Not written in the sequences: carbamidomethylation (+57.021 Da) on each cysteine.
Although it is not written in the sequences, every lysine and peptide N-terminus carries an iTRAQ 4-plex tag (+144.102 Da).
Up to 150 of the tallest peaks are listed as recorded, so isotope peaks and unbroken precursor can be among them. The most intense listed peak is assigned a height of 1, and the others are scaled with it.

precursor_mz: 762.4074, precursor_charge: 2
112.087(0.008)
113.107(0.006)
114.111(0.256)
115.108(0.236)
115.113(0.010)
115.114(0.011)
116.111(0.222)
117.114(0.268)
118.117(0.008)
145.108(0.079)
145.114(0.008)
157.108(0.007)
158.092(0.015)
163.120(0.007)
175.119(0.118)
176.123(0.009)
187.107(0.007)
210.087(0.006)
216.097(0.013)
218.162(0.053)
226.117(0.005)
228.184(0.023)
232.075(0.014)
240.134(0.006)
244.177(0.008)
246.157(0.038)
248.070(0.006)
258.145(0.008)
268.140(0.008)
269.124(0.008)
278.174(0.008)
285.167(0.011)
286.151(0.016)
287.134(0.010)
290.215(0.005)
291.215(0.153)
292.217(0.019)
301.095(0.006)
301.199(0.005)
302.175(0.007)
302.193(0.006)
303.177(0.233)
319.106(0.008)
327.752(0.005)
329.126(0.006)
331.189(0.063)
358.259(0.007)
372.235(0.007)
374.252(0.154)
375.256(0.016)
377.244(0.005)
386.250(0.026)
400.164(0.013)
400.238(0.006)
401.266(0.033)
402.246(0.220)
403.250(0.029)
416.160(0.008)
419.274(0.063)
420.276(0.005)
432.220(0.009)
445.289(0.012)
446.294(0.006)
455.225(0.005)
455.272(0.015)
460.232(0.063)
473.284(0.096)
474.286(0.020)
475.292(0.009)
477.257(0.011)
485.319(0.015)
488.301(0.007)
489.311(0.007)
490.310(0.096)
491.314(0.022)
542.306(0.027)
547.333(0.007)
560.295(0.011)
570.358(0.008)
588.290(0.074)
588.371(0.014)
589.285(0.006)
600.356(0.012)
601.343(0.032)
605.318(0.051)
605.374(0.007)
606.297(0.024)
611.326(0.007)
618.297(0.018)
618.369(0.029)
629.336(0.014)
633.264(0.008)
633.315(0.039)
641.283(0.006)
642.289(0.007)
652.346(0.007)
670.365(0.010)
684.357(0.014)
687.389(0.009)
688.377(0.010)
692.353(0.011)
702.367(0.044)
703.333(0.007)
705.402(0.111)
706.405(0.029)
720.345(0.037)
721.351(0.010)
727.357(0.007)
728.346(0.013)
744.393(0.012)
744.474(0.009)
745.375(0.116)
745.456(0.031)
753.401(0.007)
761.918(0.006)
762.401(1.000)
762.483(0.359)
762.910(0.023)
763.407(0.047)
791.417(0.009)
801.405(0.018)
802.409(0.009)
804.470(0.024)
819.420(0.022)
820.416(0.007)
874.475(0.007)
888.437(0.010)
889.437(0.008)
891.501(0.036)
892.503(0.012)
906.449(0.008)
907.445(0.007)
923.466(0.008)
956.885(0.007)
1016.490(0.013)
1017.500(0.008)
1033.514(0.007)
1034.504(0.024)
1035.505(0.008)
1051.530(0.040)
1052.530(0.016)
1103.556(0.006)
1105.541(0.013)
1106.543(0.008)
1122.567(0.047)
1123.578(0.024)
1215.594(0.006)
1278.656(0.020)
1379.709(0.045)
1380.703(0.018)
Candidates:
* TGVACSVSQAQK [very strong]
Mods: only the fixed ones
Formula: C57[13C]6H110N18[15N]2O21S
Calculated mass: 1522.8017 Da
Precursor error: -1.0 ppm
Matched intensity: 56%
Cleavages seen: 11 of 11
Precursor neutral mass: 1522.800 Da
Ions assigned:
291.215,y1
419.274,y2
490.310,y3
618.369,y4
705.402,y5
804.470,y6
891.501,y7
1051.530,y8
1122.567,y9
611.326,y10++
1278.656,y11
246.157,b1
303.177,b2
402.246,b3
473.284,b4
633.315,b5
720.345,b6
819.420,b7
906.449,b8
1034.504,b9
1105.541,b10
401.266,y2-H2O
600.356,y4-H2O
601.343,y4-NH3
687.389,y5-H2O
688.377,y5-NH3
874.475,y7-NH3
1033.514,y8-H2O
285.167,b2-H2O
455.272,b4-H2O
801.405,b7-H2O
888.437,b8-H2O
1016.490,b9-H2O
1215.594,b11-H2O
218.162,a1
374.252,a3
445.289,a4
605.318,a5
692.353,a6
791.417,a7
753.401,parent-H2O++
187.107,internal SV
216.097,internal SQ
232.075,internal AC
248.070,internal CS
269.124,internal SQA-H2O
287.134,internal SQA
301.095,internal ACS-H2O
319.106,internal ACS
145.108,whole tag
114.111,reporter ion
115.108,reporter ion
115.113,reporter ion
115.114,reporter ion
116.111,reporter ion
117.114,reporter ion
118.117,reporter ion M+1
292.217,y1 M+1
375.256,a3 M+1
403.250,b3 M+1
420.276,y2 M+1
446.294,a4 M+1
474.286,b4 M+1
475.292,b4 M+2
491.314,y3 M+1
706.405,y5 M+1
721.351,b6 M+1
802.409,b7-H2O M+1
820.416,b7 M+1
889.437,b8-H2O M+1
892.503,y7 M+1
907.445,b8 M+1
1017.500,b9-H2O M+1
1035.505,b9 M+1
1052.530,y8 M+1
1106.543,b10 M+1
1123.578,y9 M+1

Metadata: Source species: Mus musculus. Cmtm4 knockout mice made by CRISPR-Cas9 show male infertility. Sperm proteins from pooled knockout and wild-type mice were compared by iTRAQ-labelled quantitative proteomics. Sample details: material: sperm; itraq mix: Cmtm4 knockout and wild type. Protease for the digest: trypsin. Measurements were performed with Q Exactive as the instrument.